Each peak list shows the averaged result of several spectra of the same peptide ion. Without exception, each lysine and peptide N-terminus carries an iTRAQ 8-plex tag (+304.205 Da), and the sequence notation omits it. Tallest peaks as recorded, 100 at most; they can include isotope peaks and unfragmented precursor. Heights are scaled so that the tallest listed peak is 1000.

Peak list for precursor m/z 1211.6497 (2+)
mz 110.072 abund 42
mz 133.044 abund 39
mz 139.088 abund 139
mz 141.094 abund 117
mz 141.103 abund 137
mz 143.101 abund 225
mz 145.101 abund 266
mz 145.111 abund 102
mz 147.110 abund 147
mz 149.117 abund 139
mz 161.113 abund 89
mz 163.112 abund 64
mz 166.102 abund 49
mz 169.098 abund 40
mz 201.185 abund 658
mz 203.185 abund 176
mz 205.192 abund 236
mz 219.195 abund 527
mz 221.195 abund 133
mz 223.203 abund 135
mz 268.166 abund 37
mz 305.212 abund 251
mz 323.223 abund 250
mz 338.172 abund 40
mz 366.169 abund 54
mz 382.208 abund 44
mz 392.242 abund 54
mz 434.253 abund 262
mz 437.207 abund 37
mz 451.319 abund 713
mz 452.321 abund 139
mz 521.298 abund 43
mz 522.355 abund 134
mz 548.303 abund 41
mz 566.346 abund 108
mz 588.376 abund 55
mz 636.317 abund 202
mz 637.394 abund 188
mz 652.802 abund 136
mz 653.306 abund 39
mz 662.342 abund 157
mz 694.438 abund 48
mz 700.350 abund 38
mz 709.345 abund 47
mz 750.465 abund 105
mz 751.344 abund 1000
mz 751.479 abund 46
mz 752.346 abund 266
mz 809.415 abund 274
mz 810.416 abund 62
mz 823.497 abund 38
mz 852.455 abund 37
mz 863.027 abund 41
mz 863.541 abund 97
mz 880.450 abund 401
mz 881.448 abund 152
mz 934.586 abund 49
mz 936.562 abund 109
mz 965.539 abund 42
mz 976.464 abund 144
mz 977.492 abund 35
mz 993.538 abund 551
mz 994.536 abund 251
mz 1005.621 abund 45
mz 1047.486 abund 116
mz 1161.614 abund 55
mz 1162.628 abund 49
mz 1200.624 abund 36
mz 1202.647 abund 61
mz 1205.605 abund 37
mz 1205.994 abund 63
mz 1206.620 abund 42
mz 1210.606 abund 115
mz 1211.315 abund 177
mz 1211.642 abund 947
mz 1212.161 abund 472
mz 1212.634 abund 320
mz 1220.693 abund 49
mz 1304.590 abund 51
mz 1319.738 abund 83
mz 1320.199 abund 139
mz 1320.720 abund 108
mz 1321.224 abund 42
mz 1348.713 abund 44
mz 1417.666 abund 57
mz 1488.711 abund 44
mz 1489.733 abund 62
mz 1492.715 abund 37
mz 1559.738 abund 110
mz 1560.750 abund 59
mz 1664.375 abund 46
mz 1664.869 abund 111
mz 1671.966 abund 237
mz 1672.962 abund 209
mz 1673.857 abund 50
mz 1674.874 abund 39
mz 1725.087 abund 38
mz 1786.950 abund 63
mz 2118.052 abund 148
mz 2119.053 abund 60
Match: SEDDPQAQELAALIADK
P(correct): 99%
Mods: only the fixed ones | Molecular formula: C90[13C]14H172N26[15N]2O37 | Matched intensity: 40% | From protein: Mannitol-1-phosphate 5-dehydrogenase (mtlD, P09424) | Protein positions: 336-352 | Organism: Escherichia coli | Order not shown by the fragments: P5-Q6, Q8-E9
Annotation: 305.212 -> intact tag | 392.242 -> b1 | 451.319 -> y1 | 452.321 -> y1 iso1 | 521.298 -> b2 | 566.346 -> y2 | 636.317 -> b3 | 637.394 -> y3 | 750.465 -> y4 | 751.344 -> b4 | 751.479 -> y4 iso1 | 752.346 -> b4 iso1 | 863.541 -> y5 | 934.586 -> y6 | 976.464 -> b6 | 1005.621 -> y7 | 1047.486 -> b7 | 1202.647 -> precursor-H2O^2+ | 1211.642 -> precursor^2+ | 1212.161 -> precursor^2+ iso1 | 1304.590 -> b9 | 1417.666 -> b10 | 1488.711 -> b11 | 1489.733 -> b11 iso1 | 1559.738 -> b12 | 1560.750 -> b12 iso1 | 1671.966 -> y13 | 1672.962 -> y13 iso1 | 1786.950 -> y14

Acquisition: Sample: Escherichia coli. Fragmentation mode: HCD.